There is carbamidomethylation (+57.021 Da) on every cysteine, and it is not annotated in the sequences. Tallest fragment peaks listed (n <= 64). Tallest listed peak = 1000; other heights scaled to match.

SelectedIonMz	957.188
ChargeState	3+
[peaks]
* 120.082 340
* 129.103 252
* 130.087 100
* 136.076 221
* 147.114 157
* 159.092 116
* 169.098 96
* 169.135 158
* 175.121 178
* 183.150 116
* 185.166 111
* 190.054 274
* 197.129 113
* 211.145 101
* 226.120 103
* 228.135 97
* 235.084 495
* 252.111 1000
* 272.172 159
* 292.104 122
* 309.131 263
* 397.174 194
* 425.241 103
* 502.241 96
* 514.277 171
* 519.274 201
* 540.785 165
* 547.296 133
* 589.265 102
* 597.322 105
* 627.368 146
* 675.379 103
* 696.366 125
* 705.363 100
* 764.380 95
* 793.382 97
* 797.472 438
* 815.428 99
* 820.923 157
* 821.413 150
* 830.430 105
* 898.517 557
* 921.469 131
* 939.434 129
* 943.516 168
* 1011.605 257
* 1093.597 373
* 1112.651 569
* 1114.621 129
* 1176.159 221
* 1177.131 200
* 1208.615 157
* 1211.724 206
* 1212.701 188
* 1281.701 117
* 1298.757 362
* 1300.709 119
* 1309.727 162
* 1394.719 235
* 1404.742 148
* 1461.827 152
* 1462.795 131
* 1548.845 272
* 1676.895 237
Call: NHGPIPIVDHLQSYSVTLTGLIQNPR (confidence 99%)
Calculated monoisotopic mass: 2868.5246 Da | Protein's organism: Arabidopsis thaliana | Precursor neutral mass: 2868.542 Da | Order not fixed by the main ion series: N1-H2, P4-I5, P6-D9, G20-L21, Q23-N24
Labelled peaks: 136.076: imm Y; 175.121: y1; 183.150: int(PI-CO); 211.145: int(PI); 235.084: b2-NH3; 252.111: b2; 272.172: y2; 292.104: b3-NH3; 309.131: b3; 425.241: int(PIVD); 502.241: b5-NH3; 514.277: y4; 519.274: b5; 540.785: b10 2+; 597.322: b11 2+; 627.368: y5; 696.366: b13-NH3 2+; 797.472: y7; 820.923: b15-H2O 2+; 821.413: b15-NH3 2+; 830.430: y15-NH3 2+; 898.517: y8; 921.469: b17-NH3 2+; 943.516: b9; 1011.605: y9; 1112.651: y10; 1176.159: y21 2+; 1211.724: y11; 1281.701: y12-NH3; 1298.757: y12; 1300.709: y24-H2O 2+; 1309.727: y24 2+; 1461.827: y13; 1548.845: y14; 1676.895: y15

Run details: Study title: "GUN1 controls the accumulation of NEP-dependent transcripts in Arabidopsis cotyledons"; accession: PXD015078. Source organism: Arabidopsis thaliana. Soluble protein extracts from 6-day-old seedlings grown on plates with or without the plastid translation inhibitor lincomycin were analysed by DDA proteomics to find chloroplast transit peptide fragments. Wild type and gun1 mutants were compared; the runs here are wild type (Col-0) only. Recorded for this sample: strain: Col-0; genotype: wild type; material: seedlings (cotyledons); treatment: lincomycin; time: 6 days after sowing; extract: soluble protein fraction. enzyme=trypsin. The mass spectrometer used for acquisition was Q Exactive.